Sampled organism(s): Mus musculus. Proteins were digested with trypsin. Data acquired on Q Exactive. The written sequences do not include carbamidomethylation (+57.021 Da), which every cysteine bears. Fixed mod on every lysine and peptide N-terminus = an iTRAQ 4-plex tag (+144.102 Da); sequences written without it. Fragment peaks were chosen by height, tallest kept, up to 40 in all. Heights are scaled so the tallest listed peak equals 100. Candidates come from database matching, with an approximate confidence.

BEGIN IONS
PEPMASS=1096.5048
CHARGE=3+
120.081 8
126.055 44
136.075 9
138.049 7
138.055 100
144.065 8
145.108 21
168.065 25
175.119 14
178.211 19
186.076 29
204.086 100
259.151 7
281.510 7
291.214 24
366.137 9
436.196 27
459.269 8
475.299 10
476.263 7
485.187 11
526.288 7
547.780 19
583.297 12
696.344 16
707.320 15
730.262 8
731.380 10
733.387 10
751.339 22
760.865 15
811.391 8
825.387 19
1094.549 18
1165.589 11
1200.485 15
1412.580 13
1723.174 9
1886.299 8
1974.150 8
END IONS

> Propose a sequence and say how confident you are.
NWFDKDAPEEEIIPDGYNDSLDTCR
Confidence: high, 99%

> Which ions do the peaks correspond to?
{"120.081": "imm. F", "136.075": "imm. Y", "145.108": "whole tag", "175.119": "y1", "259.151": "b1", "436.196": "y3", "459.269": "internal KDA", "485.187": "internal PEEE", "547.780": "b6^2", "583.297": "b7^2", "696.344": "b9^2", "707.320": "b4", "751.339": "y6", "760.865": "b10^2", "825.387": "b11^2", "1094.549": "b6", "1165.589": "b7", "1200.485": "y10", "1412.580": "y12"}

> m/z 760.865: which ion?
The m/z 760.865 peak is b10^2, meaning the first 10 residues (NWFDKDAPEE), charge 2+.